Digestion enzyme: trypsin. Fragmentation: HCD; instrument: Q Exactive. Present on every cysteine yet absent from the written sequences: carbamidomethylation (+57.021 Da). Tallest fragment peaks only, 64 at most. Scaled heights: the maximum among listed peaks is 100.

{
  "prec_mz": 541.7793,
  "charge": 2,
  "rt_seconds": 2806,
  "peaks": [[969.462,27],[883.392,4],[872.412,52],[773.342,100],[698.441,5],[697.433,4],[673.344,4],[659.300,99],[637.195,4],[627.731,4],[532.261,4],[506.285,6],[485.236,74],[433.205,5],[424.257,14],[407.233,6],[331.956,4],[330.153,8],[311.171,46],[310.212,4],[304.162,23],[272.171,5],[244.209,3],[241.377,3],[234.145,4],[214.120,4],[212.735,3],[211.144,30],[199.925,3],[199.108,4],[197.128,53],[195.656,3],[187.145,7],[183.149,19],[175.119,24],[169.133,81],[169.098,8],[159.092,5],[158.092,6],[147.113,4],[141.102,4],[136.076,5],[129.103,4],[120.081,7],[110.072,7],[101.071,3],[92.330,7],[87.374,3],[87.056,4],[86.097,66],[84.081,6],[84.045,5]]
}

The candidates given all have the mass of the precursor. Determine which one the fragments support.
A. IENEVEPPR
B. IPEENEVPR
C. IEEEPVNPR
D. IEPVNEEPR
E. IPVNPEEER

Choice E (IPVNPEEER). A count of matched b and y ions gives 4 for A, 6 for B, 4 for C, 4 for D and 12 for E.

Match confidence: 0.99
Interpreted peaks:
84.045	imm(E-H2O)
86.097	imm(L/I)
87.056	imm(N)
158.092	y1-NH3
169.133	internal PV-CO
175.119	y1
183.149	a2
197.128	internal PV
211.144	b2
214.120	internal VN
304.162	y2
310.212	b3
311.171	internal PVN
330.153	y5^2+
407.233	b4-NH3
424.257	b4
433.205	y3
485.236	y8^2+
659.300	y5
773.342	y6
872.412	y7
969.462	y8